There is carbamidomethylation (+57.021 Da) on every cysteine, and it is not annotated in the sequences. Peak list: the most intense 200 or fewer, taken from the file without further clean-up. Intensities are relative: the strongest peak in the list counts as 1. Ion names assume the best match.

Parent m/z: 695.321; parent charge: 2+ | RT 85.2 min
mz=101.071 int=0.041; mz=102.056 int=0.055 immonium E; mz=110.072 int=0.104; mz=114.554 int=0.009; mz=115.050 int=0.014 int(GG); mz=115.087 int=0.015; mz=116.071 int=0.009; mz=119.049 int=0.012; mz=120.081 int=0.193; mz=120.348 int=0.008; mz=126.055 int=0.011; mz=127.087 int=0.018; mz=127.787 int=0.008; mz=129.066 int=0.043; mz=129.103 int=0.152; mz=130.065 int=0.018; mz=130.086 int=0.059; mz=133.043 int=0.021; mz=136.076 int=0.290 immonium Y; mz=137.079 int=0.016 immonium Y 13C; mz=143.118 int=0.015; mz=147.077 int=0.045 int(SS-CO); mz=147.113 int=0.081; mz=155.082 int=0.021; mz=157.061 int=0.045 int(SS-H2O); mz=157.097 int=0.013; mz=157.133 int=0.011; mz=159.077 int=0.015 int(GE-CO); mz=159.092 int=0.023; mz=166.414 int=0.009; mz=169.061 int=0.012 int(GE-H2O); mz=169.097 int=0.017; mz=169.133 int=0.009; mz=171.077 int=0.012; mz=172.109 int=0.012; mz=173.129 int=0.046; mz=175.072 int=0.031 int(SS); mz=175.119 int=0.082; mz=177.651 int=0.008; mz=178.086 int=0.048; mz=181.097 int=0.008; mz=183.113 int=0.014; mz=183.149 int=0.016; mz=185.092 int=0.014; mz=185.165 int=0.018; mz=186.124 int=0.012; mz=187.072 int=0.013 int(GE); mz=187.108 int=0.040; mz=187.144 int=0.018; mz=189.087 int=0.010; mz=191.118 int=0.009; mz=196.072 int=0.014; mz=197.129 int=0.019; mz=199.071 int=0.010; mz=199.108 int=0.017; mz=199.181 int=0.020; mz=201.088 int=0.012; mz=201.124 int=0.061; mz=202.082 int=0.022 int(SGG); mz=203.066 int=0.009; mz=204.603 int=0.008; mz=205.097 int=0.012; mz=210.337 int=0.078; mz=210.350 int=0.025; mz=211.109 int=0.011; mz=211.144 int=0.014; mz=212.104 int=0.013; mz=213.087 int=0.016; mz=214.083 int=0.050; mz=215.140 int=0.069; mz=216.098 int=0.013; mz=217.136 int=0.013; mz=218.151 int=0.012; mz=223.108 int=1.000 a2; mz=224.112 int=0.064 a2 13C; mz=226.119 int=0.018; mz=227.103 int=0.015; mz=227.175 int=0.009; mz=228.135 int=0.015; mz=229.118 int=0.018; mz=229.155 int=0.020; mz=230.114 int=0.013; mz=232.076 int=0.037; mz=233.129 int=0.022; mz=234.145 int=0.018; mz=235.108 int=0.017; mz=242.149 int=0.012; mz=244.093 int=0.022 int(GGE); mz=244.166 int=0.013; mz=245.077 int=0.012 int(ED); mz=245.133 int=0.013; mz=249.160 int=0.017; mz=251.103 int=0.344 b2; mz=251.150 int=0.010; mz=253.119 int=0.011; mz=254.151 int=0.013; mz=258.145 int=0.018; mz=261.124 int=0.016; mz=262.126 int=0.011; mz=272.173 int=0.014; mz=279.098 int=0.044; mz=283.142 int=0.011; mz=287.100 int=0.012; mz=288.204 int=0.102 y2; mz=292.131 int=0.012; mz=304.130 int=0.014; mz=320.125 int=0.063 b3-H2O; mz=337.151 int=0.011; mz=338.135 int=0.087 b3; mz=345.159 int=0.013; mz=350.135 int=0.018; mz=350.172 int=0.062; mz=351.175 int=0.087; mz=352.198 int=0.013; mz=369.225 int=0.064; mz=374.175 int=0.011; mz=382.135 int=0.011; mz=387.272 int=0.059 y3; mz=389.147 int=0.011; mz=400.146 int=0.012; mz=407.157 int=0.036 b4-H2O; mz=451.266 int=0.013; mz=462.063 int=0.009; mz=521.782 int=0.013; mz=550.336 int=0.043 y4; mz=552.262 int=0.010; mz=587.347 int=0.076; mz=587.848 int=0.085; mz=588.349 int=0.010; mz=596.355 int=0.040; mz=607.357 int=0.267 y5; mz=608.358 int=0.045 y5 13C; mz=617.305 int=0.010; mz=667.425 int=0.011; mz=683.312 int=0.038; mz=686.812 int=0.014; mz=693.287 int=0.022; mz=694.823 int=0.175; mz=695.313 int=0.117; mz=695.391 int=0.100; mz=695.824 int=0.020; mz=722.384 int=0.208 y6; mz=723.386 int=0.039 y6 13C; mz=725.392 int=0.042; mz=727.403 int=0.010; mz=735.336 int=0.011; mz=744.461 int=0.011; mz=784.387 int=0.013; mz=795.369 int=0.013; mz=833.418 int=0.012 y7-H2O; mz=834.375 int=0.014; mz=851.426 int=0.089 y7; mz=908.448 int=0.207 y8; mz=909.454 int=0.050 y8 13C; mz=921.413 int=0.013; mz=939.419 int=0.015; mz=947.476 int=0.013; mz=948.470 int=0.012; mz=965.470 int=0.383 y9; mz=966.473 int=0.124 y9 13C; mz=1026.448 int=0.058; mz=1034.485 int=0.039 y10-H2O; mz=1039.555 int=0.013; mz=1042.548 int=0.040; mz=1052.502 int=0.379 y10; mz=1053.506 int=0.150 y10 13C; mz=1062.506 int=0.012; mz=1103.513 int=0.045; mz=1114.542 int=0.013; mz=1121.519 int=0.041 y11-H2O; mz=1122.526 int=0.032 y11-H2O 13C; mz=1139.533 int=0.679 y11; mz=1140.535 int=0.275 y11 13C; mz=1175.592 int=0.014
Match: SYSSGGEDGYVRI, probability 0.99
Modifications: none
Elemental formula: C59H88N16O23
Monoisotopic mass: 1388.6208 Da
Share of listed intensity explained: 60%
Protein's organism: Homo sapiens
Order not fixed by the main ion series: S1-Y2, R12-I13

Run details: The sample comes from Homo sapiens. Recorded for this sample: material: stimulated saliva; extract: LysC and trypsin digest; method: nano-LC C18 reversed phase, Q Exactive HF, top12 DDA HCD. Fragmentation used: HCD.